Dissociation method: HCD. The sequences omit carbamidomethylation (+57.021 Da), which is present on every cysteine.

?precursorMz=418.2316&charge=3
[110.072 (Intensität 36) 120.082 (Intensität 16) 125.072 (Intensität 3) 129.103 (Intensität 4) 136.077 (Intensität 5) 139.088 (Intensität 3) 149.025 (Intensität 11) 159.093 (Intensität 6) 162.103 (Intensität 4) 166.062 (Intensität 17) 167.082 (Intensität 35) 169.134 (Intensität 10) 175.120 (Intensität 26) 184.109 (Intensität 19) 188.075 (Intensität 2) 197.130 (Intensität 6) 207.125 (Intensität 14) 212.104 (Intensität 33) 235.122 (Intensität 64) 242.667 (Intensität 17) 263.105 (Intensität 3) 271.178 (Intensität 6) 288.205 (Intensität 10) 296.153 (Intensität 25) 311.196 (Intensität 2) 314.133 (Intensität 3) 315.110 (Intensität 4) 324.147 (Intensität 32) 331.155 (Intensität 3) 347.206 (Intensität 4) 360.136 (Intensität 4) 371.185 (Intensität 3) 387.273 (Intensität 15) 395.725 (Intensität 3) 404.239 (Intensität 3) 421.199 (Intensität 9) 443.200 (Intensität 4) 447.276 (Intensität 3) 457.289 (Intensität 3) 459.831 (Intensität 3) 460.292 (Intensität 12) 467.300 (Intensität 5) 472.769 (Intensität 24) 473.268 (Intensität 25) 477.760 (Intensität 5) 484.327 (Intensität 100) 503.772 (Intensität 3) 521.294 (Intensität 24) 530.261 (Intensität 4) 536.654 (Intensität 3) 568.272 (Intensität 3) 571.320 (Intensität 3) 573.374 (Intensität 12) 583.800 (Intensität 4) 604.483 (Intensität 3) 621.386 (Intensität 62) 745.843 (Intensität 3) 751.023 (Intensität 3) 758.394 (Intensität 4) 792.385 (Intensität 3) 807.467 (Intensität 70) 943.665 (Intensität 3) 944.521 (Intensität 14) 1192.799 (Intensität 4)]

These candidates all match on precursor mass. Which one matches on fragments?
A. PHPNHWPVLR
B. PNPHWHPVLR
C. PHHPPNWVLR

Best fit: B
The number of matched b and y ions is 8 for A, 13 for B and 4 for C.

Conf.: confident
Ion assignments:
| m/z | ion |
|---|---|
| 175.120 | y1 +R |
| 288.205 | y2 +L |
| 387.273 | y3 +V |
| 484.327 | y4 +P |
| 242.667 | y4(2+) |
| 621.386 | y5 +H |
| 311.196 | y5(2+) |
| 807.467 | y6 +W |
| 404.239 | y6(2+) |
| 944.521 | y7 +H |
| 472.769 | y7(2+) |
| 521.294 | y8(2+) +P |
| 212.104 | b2 +PN |
| 271.178 | y2-NH3 |
| 467.300 | y4-NH3 |
| 395.725 | y6-NH3(2+) |
| 184.109 | a2 |
| 169.134 | PV-CO internal |
| 197.130 | PV internal |
| 207.125 | PH-CO internal |
| 235.122 | PH internal |
| 296.153 | HW-CO internal |
| 324.147 | HW internal |
| 421.199 | PHW internal |
| 447.276 | HPVL internal |
| 110.072 | H immonium |
| 159.093 | W immonium |
| 473.268 | y7(2+) 13C |